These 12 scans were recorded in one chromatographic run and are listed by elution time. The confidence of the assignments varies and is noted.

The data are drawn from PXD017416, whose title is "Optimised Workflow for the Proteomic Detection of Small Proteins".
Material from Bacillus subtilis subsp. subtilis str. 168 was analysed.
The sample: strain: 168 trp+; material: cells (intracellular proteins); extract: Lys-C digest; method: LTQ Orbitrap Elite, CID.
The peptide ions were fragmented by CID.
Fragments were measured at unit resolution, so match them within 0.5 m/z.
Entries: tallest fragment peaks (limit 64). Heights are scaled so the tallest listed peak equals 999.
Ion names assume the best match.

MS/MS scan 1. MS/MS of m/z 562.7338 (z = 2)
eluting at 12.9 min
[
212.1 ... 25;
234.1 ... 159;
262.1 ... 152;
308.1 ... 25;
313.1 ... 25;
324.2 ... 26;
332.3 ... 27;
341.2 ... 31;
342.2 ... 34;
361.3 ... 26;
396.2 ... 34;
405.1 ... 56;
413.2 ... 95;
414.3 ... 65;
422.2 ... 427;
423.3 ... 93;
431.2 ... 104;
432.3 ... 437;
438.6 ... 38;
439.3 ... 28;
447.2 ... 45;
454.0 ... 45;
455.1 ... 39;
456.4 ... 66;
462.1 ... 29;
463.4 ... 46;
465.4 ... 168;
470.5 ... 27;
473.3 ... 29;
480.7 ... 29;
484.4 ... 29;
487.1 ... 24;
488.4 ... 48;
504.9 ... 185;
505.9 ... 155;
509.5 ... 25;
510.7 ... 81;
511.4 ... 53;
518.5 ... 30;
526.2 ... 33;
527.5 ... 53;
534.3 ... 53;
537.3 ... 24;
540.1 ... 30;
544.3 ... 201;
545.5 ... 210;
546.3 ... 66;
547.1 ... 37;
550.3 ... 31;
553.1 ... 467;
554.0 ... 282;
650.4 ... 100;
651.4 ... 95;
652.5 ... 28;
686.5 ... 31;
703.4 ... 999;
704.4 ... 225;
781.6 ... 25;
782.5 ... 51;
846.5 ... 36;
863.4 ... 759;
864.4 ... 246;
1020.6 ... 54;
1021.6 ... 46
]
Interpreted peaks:
| m/z | ion |
|---|---|
| 332.3 | y3 +GQK |
| 703.4 | y6 +PNC(+57.02) |
| 863.4 | y7 +C(+57.02) |
| 432.3 | y7++ |
| 262.1 | b2 +NF |
| 422.2 | b3 +C(+57.02) |
| 405.1 | b3-NH3 |
| 234.1 | a2 |
| 423.3 | b3 iso1 |
| 704.4 | y6 iso1 |
| 864.4 | y7 iso1 |
ID: NFC(+57.02)PNC(+57.02)GQK
Confidence: 95%
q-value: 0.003
Species: Bacillus subtilis

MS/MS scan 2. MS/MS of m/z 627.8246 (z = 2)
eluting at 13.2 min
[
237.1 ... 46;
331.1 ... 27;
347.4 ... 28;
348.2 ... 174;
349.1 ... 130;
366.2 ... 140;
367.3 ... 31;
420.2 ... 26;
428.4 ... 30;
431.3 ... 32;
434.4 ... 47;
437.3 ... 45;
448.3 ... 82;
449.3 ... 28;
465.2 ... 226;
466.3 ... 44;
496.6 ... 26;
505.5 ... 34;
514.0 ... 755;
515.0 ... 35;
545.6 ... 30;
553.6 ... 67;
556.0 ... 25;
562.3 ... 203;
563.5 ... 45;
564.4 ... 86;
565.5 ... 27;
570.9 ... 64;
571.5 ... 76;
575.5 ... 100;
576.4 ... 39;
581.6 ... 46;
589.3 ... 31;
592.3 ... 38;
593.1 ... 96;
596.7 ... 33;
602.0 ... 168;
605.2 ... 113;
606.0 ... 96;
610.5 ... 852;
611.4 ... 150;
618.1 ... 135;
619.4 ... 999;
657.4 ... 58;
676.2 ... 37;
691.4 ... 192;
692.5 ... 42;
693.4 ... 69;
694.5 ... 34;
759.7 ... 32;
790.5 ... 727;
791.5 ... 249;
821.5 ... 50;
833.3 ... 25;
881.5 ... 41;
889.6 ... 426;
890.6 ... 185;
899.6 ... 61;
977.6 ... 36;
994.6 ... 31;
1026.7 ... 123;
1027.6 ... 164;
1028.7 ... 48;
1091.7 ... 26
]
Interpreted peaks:
| m/z | ion |
|---|---|
| 434.4 | y4 |
| 562.3 | y6 +GA |
| 691.4 | y7 +E |
| 790.5 | y8 +V |
| 889.6 | y9 +V |
| 1026.7 | y10 +H |
| 514.0 | y10++ |
| 570.9 | y11++ +N |
| 366.2 | b3 +NNH |
| 465.2 | b4 +V |
| 564.4 | b5 +V |
| 693.4 | b6 +E |
| 821.5 | b8 +GA |
| 348.2 | b3-H2O |
| 448.3 | b4-NH3 |
| 977.6 | b10-H2O |
| 437.3 | a4 |
| 367.3 | b3 iso1 |
| 449.3 | b4-NH3 iso1 |
| 466.3 | b4 iso1 |
| 563.5 | y6 iso1 |
| 565.5 | b5 iso1 |
| 692.5 | y7 iso1 |
| 694.5 | b6 iso1 |
| 791.5 | y8 iso1 |
| 890.6 | y9 iso1 |
ID: NNHVVEGASSLK
Confidence: 99%
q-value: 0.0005
Species: Bacillus subtilis

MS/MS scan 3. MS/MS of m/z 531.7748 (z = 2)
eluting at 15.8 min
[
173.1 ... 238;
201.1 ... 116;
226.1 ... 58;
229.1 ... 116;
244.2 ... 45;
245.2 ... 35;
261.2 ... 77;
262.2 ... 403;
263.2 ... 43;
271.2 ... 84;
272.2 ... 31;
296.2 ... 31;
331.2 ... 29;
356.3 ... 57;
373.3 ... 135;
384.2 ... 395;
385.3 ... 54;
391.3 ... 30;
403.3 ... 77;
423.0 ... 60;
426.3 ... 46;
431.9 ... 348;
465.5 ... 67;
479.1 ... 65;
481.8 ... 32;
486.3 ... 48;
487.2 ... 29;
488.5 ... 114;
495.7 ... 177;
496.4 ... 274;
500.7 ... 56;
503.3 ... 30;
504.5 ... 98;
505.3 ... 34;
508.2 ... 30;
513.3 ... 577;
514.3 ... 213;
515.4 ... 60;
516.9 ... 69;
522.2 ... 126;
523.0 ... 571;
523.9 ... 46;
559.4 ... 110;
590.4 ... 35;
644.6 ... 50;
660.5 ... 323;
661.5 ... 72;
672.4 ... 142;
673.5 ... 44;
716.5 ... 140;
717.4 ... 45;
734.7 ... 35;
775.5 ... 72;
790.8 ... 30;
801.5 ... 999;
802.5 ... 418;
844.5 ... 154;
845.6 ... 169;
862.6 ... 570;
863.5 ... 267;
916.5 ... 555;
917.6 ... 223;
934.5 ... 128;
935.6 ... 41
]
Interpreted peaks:
| m/z | ion |
|---|---|
| 262.2 | y2 +DK |
| 391.3 | y3 +E |
| 504.5 | y4 +I |
| 660.5 | y5 +R |
| 775.5 | y6 +D |
| 862.6 | y7 +S |
| 431.9 | y7++ |
| 488.5 | y8++ +L |
| 201.1 | b2 +SL |
| 403.3 | b4 +SD |
| 559.4 | b5 +R |
| 672.4 | b6 +I |
| 801.5 | b7 +E |
| 916.5 | b8 +D |
| 373.3 | y3-H2O |
| 486.3 | y4-H2O |
| 844.5 | y7-H2O |
| 173.1 | a2 |
| 523.0 | prec-H2O++ |
| 505.3 | y4 iso1 |
| 661.5 | y5 iso1 |
| 673.5 | b6 iso1 |
| 802.5 | b7 iso1 |
| 863.5 | y7 iso1 |
| 917.6 | b8 iso1 |
ID: SLSDRIEDK
Confidence: 99%
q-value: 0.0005
Species: Bacillus subtilis

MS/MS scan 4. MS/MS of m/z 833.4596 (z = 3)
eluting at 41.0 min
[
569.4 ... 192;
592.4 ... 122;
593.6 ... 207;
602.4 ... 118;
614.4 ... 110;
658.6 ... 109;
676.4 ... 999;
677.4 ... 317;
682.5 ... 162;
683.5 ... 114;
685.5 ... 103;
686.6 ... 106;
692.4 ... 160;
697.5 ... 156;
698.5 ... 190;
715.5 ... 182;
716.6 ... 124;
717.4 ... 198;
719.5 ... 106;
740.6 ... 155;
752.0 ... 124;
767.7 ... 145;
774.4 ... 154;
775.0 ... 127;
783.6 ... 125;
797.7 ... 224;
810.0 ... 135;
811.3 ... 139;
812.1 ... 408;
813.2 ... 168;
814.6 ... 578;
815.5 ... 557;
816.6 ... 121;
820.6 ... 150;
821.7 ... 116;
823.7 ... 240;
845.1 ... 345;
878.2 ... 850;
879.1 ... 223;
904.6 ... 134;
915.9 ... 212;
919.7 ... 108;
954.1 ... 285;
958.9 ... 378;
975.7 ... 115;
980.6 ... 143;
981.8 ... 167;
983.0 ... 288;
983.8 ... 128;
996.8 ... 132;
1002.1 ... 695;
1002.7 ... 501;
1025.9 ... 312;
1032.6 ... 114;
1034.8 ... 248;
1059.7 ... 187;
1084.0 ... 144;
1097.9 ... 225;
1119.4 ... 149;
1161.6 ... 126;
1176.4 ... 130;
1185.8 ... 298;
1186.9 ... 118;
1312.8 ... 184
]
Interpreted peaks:
| m/z | ion |
|---|---|
| 904.6 | y8 |
| 975.7 | y9 +A |
| 1185.8 | y11 +PL |
| 686.6 | y13++ +GE |
| 569.4 | b5 |
| 682.5 | b6 +I |
| 783.6 | b7 +T |
| 592.4 | b12++ |
| 797.7 | b16++ |
| 1119.4 | b22++ |
| 1176.4 | b23++ +N |
| 980.6 | b10-H2O |
| 1186.9 | y11 iso1 |
ID: REVAIITAGSQGEPLAALTRMANK as its M+1 isotope
Confidence: 85%
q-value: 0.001
Species: Bacillus subtilis

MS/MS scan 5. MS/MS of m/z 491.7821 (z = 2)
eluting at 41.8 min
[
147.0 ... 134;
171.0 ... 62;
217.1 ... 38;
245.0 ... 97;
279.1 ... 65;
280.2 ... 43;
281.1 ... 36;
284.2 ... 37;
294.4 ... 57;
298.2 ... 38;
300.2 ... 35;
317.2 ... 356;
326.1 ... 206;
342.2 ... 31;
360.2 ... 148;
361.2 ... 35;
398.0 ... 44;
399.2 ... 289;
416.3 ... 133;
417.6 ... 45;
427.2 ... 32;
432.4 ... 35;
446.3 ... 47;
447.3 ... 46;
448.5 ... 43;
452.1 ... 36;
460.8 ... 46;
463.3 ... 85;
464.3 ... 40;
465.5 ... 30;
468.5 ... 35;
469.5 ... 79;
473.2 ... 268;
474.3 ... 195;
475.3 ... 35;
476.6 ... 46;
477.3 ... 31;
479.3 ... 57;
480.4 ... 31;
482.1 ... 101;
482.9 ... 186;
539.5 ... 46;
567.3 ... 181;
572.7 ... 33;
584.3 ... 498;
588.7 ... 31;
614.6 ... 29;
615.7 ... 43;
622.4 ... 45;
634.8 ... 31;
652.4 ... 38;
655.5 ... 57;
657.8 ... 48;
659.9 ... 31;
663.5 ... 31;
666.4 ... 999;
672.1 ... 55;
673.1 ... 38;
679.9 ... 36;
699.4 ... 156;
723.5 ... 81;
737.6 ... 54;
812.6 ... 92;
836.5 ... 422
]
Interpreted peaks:
| m/z | ion |
|---|---|
| 147.0 | y1 +Q |
| 317.2 | y3 +GL |
| 416.3 | y4 +V |
| 584.3 | y6 +PA |
| 699.4 | y7 +D |
| 812.6 | y8 +I |
| 171.0 | b2 +AV |
| 284.2 | b3 +I |
| 399.2 | b4 +D |
| 567.3 | b6 +PA |
| 666.4 | b7 +V |
| 723.5 | b8 +G |
| 836.5 | b9 +L |
| 300.2 | y3-NH3 |
| 482.9 | prec-H2O++ |
ID: AVIDPAVGLQ
Confidence: 99%
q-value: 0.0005
Species: Bacillus subtilis

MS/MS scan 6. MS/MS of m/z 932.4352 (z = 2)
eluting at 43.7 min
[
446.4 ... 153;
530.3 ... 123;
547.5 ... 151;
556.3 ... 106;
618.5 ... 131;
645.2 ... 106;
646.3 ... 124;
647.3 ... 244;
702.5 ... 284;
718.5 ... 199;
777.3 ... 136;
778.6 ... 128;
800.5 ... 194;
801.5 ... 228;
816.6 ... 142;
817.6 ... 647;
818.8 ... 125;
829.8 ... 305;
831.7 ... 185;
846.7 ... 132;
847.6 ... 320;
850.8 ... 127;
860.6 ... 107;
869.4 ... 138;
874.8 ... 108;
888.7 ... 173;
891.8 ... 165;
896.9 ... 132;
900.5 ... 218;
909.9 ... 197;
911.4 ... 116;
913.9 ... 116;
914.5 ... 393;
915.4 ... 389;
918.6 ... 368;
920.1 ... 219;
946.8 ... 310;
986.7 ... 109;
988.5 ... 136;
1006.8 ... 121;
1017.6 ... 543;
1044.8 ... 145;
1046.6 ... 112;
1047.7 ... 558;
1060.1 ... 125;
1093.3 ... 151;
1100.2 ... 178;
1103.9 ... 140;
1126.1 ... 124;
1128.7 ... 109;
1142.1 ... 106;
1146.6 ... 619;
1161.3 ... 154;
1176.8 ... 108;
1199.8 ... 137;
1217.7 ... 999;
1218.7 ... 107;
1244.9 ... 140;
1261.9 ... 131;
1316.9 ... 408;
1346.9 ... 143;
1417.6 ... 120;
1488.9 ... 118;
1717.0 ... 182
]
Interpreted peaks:
| m/z | ion |
|---|---|
| 446.4 | y4 |
| 702.5 | y7 +GAQ |
| 817.6 | y8 +N(+0.98) |
| 946.8 | y9 +E |
| 1017.6 | y10 +A |
| 1146.6 | y11 +E |
| 1217.7 | y12 +A |
| 1316.9 | y13 +V |
| 846.7 | y16++ +FEV |
| 718.5 | b7 |
| 847.6 | b8 +E |
| 918.6 | b9 +A |
| 1047.7 | b10 +E |
| 800.5 | y8-NH3 |
| 1128.7 | y11-H2O |
| 530.3 | b5-H2O |
| 900.5 | b9-H2O |
| 818.8 | y8 iso1 |
| 1218.7 | y12 iso1 |
ID: N(+0.98)GFEVVAEAEN(+0.98)GAQAVEK
Confidence: 65%
Other contenders: N(+0.98)GFEVVAEAENGAQ(+0.98)AVEK (20%); NGFEVVAEAEN(+0.98)GAQAVEK as its M+1 isotope (15%)
Species: Bacillus subtilis

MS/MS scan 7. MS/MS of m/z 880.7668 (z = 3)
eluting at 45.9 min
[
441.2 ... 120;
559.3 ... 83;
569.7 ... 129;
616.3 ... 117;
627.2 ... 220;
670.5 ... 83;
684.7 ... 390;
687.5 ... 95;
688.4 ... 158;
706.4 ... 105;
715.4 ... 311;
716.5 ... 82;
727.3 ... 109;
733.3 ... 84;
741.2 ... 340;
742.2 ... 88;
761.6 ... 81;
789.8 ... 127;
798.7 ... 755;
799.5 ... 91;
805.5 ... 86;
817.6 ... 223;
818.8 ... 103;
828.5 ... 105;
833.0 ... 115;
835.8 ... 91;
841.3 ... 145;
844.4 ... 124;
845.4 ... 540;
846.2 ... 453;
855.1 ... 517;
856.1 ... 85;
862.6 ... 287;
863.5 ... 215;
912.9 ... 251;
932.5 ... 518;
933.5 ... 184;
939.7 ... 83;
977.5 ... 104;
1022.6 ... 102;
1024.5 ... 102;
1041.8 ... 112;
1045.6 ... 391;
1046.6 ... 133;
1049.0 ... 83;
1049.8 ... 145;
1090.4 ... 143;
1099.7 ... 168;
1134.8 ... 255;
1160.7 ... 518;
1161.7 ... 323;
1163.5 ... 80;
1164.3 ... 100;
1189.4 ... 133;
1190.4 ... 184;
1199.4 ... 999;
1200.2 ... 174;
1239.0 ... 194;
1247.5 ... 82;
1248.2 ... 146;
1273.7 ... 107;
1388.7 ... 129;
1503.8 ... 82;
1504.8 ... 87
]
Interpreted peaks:
| m/z | ion |
|---|---|
| 559.3 | y5 |
| 688.4 | y6 +E |
| 817.6 | y7 +E |
| 932.5 | y8 +D |
| 1045.6 | y9 +L |
| 1160.7 | y10 +D |
| 1273.7 | y11 +L |
| 1388.7 | y12 +D |
| 1503.8 | y13 +D |
| 569.7 | b9++ |
| 627.2 | b10++ +D |
| 684.7 | b11++ +D |
| 741.2 | b12++ +L |
| 798.7 | b13++ +D |
| 855.1 | b14++ +L |
| 912.9 | b15++ +D |
| 977.5 | b16++ +E |
| 1041.8 | b17++ +E |
| 1134.8 | b19++ +DA |
| 1199.4 | b20++ +E |
| 789.8 | b13-H2O++ |
| 1090.4 | b18-H2O++ |
| 1190.4 | b20-H2O++ |
| 818.8 | y7 iso1 |
| 933.5 | y8 iso1 |
| 1046.6 | y9 iso1 |
| 1161.7 | y10 iso1 |
| 1504.8 | y13 iso1 |
ID: KKPLEELE(+57.02)LDDLDLDEEDAEPK
Confidence: 20%
Other contenders: KKPLEE(+57.02)LELDDLDLDEEDAEPK (20%); KKPLE(+57.02)ELELDDLDLDEEDAEPK (15%); KK(+57.02)PLEELELDDLDLDEEDAEPK (10%)
The fragments leave the site open.

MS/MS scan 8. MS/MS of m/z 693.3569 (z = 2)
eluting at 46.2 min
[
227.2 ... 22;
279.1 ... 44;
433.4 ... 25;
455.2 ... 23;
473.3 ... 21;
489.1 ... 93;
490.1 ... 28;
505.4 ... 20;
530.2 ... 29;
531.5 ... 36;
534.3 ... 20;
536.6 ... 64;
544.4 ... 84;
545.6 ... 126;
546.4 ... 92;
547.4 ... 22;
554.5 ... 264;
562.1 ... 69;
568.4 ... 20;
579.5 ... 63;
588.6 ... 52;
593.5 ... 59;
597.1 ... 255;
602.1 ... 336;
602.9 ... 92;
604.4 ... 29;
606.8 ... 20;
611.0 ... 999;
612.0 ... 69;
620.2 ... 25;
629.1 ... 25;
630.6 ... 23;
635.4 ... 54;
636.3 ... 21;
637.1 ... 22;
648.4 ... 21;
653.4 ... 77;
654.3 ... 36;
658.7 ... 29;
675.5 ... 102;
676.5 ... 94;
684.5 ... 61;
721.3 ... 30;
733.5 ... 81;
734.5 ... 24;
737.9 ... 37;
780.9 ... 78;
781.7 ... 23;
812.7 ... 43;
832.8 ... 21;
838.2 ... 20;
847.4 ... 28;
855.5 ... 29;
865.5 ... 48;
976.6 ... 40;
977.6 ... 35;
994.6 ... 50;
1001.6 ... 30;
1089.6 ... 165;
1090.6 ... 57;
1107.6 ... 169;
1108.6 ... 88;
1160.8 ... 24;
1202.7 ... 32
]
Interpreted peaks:
| m/z | ion |
|---|---|
| 279.1 | y2 +LF |
| 733.5 | y6 |
| 1001.6 | y9 +GPN |
| 653.4 | b6 |
| 865.5 | b8 +PD |
| 994.6 | b9 +E |
| 1107.6 | b10 +L |
| 554.5 | b10++ |
| 611.0 | b11++ +L |
| 635.4 | b6-H2O |
| 976.6 | b9-H2O |
| 1089.6 | b10-H2O |
| 545.6 | b10-H2O++ |
| 1202.7 | b11-H2O |
| 602.1 | b11-H2O++ |
| 654.3 | b6 iso1 |
| 734.5 | y6 iso1 |
| 1108.6 | b10 iso1 |
ID: ERVGPNPDELLF
Confidence: 99%
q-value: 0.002
Species: Bacillus subtilis

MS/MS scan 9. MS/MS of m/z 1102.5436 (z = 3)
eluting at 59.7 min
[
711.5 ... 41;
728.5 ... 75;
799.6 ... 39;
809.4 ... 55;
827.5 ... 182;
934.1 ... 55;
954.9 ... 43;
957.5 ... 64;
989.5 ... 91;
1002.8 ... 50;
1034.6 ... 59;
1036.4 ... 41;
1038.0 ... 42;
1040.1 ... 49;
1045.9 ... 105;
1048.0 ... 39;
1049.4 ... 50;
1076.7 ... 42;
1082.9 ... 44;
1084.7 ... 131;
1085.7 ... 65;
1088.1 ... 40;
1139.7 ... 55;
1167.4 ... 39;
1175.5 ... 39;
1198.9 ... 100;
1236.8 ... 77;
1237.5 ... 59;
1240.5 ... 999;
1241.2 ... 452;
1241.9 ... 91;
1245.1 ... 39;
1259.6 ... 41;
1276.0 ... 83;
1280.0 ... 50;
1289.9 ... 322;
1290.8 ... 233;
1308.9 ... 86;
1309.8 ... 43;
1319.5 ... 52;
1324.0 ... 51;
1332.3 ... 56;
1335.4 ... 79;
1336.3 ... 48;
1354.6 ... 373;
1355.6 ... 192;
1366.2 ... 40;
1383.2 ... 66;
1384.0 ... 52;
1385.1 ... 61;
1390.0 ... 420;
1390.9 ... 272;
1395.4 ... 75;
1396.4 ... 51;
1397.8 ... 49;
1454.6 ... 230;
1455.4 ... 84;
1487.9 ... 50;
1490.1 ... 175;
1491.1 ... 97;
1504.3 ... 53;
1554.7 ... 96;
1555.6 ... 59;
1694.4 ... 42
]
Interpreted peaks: none made
ID: no peptide assigned

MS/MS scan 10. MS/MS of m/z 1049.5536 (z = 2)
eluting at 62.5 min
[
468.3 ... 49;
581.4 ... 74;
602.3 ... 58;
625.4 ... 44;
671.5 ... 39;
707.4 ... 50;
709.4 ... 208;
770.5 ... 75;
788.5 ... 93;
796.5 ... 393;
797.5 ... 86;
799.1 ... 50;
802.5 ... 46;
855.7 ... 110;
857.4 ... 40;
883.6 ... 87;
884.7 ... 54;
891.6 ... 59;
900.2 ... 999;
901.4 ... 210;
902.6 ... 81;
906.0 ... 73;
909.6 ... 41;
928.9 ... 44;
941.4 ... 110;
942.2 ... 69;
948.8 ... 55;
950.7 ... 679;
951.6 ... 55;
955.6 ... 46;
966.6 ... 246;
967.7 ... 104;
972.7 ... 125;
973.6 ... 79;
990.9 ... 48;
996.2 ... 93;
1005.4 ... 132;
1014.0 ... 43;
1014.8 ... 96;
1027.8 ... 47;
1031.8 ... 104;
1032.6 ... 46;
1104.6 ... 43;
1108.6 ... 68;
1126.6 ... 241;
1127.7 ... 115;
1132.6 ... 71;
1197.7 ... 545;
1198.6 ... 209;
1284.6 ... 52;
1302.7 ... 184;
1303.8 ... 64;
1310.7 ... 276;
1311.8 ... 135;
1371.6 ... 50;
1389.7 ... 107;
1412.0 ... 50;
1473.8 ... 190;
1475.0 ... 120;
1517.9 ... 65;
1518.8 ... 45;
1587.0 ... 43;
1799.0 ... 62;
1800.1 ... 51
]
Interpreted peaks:
| m/z | ion |
|---|---|
| 468.3 | y4 |
| 581.4 | y5 +I |
| 709.4 | y7 +GA |
| 796.5 | y8 +S |
| 909.6 | y9 +I |
| 966.6 | y10 +G |
| 1126.6 | y11 +C(+57.02) |
| 1197.7 | y12 +A |
| 1310.7 | y13 +I |
| 1473.8 | y14 +Y |
| 1587.0 | y15 +L |
| 1799.0 | y17 +PD |
| 900.2 | y17++ |
| 950.7 | y18++ +T |
| 625.4 | b6 |
| 788.5 | b7 +Y |
| 972.7 | b9 +IA |
| 1132.6 | b10 +C(+57.02) |
| 1302.7 | b12 +GI |
| 1389.7 | b13 +S |
| 1517.9 | b15 +GA |
| 1108.6 | y11-H2O |
| 770.5 | b7-H2O |
| 883.6 | b8-H2O |
| 996.2 | b19-H2O++ |
| 1104.6 | a10 |
| 797.5 | y8 iso1 |
| 884.7 | b8-H2O iso1 |
| 967.7 | y10 iso1 |
| 973.6 | b9 iso1 |
| 1127.7 | y11 iso1 |
| 1198.6 | y12 iso1 |
| 1303.8 | b12 iso1 |
| 1311.8 | y13 iso1 |
| 1475.0 | y14 iso1 |
| 1518.8 | b15 iso1 |
| 1800.1 | y17 iso1 |
ID: VVTPDLYIAC(+57.02)GISGAIQHLA
Confidence: 99%
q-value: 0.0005
Species: Bacillus subtilis

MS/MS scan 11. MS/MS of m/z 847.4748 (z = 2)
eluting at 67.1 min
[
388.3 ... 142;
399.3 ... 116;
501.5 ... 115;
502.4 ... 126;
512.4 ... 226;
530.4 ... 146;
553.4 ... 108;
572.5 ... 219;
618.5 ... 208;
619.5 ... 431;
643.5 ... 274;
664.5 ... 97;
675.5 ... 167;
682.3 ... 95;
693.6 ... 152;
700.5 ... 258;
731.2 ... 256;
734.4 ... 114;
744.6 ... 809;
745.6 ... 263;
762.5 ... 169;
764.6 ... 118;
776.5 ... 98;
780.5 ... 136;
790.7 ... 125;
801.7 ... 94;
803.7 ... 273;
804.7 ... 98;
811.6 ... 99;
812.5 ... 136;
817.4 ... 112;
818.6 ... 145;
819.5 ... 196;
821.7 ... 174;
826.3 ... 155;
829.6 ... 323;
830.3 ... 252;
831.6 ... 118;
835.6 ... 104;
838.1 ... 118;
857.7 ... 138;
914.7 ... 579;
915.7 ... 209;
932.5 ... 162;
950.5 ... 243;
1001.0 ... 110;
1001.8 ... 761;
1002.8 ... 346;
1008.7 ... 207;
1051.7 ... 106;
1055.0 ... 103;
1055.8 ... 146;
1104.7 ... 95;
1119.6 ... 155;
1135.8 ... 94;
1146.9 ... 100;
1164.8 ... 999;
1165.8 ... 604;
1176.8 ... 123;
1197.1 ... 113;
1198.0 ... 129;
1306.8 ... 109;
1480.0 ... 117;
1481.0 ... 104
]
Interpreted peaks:
| m/z | ion |
|---|---|
| 388.3 | y4 |
| 501.5 | y5 +I |
| 572.5 | y6 +A |
| 643.5 | y7 +A |
| 744.6 | y8 +T |
| 857.7 | y9 +I |
| 914.7 | y10 +G |
| 1001.8 | y11 +S |
| 1164.8 | y12 +Y |
| 1480.0 | y15 +SDI |
| 530.4 | b5 |
| 693.6 | b6 +Y |
| 780.5 | b7 +S |
| 950.5 | b9 +GI |
| 1051.7 | b10 +T |
| 1306.8 | b13 +AAI |
| 399.3 | b4-H2O |
| 512.4 | b5-H2O |
| 675.5 | b6-H2O |
| 762.5 | b7-H2O |
| 819.5 | b8-H2O |
| 932.5 | b9-H2O |
| 1104.7 | b11-H2O |
| 502.4 | a5 |
| 745.6 | y8 iso1 |
| 915.7 | y10 iso1 |
| 1002.8 | y11 iso1 |
| 1165.8 | y12 iso1 |
| 1481.0 | y15 iso1 |
ID: TLSDIYSGITAAIGALK
Confidence: 99%
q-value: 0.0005
Species: Bacillus subtilis

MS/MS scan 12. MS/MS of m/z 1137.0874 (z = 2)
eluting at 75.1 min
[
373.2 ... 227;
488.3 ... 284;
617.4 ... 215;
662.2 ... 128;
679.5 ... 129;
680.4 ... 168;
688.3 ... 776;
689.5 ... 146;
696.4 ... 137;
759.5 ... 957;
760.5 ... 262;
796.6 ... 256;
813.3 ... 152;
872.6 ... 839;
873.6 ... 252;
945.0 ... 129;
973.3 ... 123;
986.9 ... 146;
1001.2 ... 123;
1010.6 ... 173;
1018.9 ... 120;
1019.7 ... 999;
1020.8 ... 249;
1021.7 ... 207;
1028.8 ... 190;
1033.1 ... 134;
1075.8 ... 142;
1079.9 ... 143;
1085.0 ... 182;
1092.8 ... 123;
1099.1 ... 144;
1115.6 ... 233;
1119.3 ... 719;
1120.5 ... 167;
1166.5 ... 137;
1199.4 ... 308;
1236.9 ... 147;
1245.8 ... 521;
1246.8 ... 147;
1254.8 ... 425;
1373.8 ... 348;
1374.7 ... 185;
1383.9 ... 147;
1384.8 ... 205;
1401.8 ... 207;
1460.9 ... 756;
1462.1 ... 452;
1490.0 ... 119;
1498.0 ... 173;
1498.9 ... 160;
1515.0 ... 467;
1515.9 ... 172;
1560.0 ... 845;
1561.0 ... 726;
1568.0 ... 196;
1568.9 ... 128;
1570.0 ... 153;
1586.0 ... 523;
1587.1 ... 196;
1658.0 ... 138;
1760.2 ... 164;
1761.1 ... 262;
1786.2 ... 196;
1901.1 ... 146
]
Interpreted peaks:
| m/z | ion |
|---|---|
| 373.2 | y3 +PEK |
| 488.3 | y4 +D |
| 617.4 | y5 +E |
| 688.3 | y6 +A |
| 759.5 | y7 +A |
| 872.6 | y8 +L |
| 1019.7 | y9 +F |
| 1245.8 | y11 +LL |
| 1373.8 | y12 +Q |
| 1460.9 | y13 +S |
| 1560.0 | y14 +V |
| 1760.2 | y16 +SI |
| 973.3 | y18++ +AN |
| 1079.9 | y20++ +NV |
| 1028.8 | b10 |
| 1254.8 | b12 +LL |
| 1401.8 | b13 +F |
| 1515.0 | b14 +L |
| 1586.0 | b15 +A |
| 1901.1 | b18 +AED |
| 696.4 | b7-H2O |
| 796.6 | b8-NH3 |
| 1010.6 | b10-H2O |
| 1383.9 | b13-H2O |
| 1384.8 | b13-NH3 |
| 1498.0 | b14-NH3 |
| 1568.0 | b15-H2O |
| 689.5 | y6 iso1 |
| 760.5 | y7 iso1 |
| 873.6 | y8 iso1 |
| 1020.8 | y9 iso1 |
| 1246.8 | y11 iso1 |
| 1374.7 | y12 iso1 |
| 1498.9 | b14-NH3 iso1 |
| 1515.9 | b14 iso1 |
| 1561.0 | y14 iso1 |
| 1568.9 | b15-H2O iso1 |
| 1587.1 | b15 iso1 |
ID: DNVANSIVSQLLFLAAEDPEK
Confidence: 99%
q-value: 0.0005
Species: Bacillus subtilis